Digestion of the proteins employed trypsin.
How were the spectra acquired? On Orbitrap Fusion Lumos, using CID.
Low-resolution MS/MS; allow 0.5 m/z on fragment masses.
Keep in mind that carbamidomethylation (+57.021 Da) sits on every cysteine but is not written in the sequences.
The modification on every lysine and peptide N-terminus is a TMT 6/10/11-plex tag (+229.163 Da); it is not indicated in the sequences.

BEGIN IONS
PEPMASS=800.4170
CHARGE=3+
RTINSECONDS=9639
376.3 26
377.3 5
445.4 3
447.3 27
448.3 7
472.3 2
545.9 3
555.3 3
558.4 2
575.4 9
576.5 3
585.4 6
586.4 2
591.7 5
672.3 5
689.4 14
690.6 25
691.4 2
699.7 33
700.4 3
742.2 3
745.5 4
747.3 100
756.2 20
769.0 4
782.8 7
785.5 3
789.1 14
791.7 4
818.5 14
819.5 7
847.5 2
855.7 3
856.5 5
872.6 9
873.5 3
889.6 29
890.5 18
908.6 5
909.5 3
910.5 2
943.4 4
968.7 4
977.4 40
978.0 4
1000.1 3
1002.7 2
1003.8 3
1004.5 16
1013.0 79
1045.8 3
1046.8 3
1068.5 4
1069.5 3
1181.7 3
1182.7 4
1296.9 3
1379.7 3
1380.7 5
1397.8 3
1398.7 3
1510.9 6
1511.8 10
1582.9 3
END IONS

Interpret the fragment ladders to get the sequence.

Precursor record: m/z 800.4170 | charge 3+ | neutral mass 2398.229 Da.

Starting from water plus a proton (19.018), the y series reads from the C-terminus:
y1 376.3: +357.3 = K(+229.16)
y2 447.3: +71.0 = A
y3 575.4: +128.1 = Q
y4 689.4: +114.0 = N
y5 818.5: +129.1 = E
y6 889.6: +71.1 = A
y7 1002.7: +113.1 = L/I
MH+ - last y ion: 1396.5 = residues not identified by this step

b series from the N-terminal end, starting value H+ (1.007):
b2 472.3: +471.3 = a mass that would fit E + L/I, or N + Q, after taking off the terminal +229.16
b3 585.4: +113.1 = L/I
b4 745.5: +160.1 = C(+57.02)
b5 908.6: +163.1 = Y
b6 1068.5: +159.9 = C(+57.02)
b7 1181.7: +113.2 = L/I
b9 1397.8: +216.1 = a mass that would fit D + T, or E + S
b10 1510.9: +113.1 = L/I

Reading, N- to C-terminus: [471.3 Da]LCYCL[216.1 Da]LAENQAK (unresolved stretches are given as masses). I and L are not distinguished.

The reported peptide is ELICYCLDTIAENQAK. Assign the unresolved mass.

Gap 471.3 -> [+229.1629]-EL (471.290)
Gap 216.1 -> DT (216.075)
Whole peptide: calculated 2398.228 Da, measured 2398.229.

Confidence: almost certain
Assignments: 376.3 is y1; 447.3 is y2; 575.4 is y3; 689.4 is y4; 818.5 is y5; 889.6 is y6; 445.4 is y6^2; 1002.7 is y7; 472.3 is b2; 585.4 is b3; 745.5 is b4; 908.6 is b5; 1068.5 is b6; 1181.7 is b7; 1397.8 is b9; 699.7 is b9^2; 1510.9 is b10; 756.2 is b10^2; 791.7 is b11^2; 977.4 is b14^2; 1013.0 is b15^2; 558.4 is y3-NH3; 872.6 is y6-NH3; 1379.7 is b9-H2O; 690.6 is b9-H2O^2; 747.3 is b10-H2O^2; 377.3 is y1+i; 448.3 is y2+i; 576.5 is y3+i; 586.4 is b3+i; 819.5 is y5+i; 873.5 is y6-NH3+i; 909.5 is b5+i; 1069.5 is b6+i